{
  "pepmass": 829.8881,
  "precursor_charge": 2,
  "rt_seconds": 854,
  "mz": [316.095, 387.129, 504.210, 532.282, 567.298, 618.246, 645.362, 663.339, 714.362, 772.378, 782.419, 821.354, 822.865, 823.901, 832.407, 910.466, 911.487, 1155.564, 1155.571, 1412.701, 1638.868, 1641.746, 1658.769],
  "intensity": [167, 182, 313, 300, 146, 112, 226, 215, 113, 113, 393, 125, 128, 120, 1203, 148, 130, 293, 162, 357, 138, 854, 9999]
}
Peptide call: DMSAVNMQHLNVSGR
Conf.: very high
Modifications: none
Elemental formula: C66H111N23O23S2
Theoretical neutral mass: 1657.7665 Da
Mass error: -2.9 ppm
Matched intensity: 79%
Bond coverage: 8 of 14
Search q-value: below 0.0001
Source protein: Outer membrane autotransporter barrel domain protein (Amuc_1114, B2UR55)
Location: 89-103
Species: Akkermansia muciniphila
Neutral mass: 1657.762 Da
Fragment assignments: 1658.769 (parent), 782.419 (y7), 1412.701 (y13), 504.210 (b5), 532.282 (y5), 645.362 (y6), 663.339 (y12++), 387.129 (b4-H2O), 316.095 (b3-H2O), 1155.571 (y10), 772.378 (y14++), 618.246 (b6)

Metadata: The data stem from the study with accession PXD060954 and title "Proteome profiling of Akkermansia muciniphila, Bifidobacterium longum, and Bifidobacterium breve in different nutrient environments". Material from Akkermansia muciniphila ATCC BAA-835 was analysed. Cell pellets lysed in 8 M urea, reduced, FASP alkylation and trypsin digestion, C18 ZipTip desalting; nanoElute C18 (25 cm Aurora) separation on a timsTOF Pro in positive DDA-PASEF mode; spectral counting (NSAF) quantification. The sample: strain: ATCC BAA-835; treatment: monoculture; medium: BHI base medium; material: cell pellet; time: 24 h. Enzyme: trypsin. These spectra were measured on timsTOF Pro.